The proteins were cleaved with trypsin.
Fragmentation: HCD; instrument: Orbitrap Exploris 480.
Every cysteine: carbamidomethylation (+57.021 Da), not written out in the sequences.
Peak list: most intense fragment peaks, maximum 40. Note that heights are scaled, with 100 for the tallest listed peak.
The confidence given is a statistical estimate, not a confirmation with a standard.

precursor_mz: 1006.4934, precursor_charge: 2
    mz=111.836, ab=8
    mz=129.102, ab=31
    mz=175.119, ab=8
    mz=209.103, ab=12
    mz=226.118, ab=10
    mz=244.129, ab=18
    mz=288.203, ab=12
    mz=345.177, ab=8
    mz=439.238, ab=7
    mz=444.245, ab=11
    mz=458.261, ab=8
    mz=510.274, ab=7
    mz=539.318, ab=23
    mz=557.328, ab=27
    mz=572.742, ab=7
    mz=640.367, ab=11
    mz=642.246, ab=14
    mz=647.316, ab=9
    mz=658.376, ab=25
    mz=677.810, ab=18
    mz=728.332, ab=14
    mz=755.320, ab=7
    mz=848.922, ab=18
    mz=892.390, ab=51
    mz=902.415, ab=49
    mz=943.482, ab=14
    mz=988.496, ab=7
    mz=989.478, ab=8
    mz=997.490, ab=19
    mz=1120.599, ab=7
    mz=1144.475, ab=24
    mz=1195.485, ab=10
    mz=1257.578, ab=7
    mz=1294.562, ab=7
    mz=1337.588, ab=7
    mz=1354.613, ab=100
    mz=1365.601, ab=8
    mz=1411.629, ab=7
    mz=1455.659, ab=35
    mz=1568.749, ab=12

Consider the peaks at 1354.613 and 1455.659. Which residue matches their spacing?
A residue mass of 101.048, that of threonine (T), matches the observed gap of 101.046.

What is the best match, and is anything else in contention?
VTDKLTPIHDHIFCCR [almost certain, 99%]

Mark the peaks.
1354.613,y(10)+
892.390,y(6)+
1455.659,y(11)+
557.328,b(5)+
658.376,b(6)+
1144.475,y(8)+
539.318,b(5)-H2O+
997.490,precursor-H2O++
244.129,int DK
677.810,y(10)++
848.922,y(13)++
642.246,y(4)+
728.332,y(11)++
1568.749,y(12)+
444.245,b(4)+
640.367,b(6)-H2O+
345.177,int TDK
175.119,y(1)+
458.261,int TDKL
572.742,y(8)++
1337.588,y(10)-NH3+
1120.599,b(10)+

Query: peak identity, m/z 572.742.
The peak at m/z 572.742 is the ion y(8)++, which here means the last 8 residues (HDHIFCCR), charge 2+.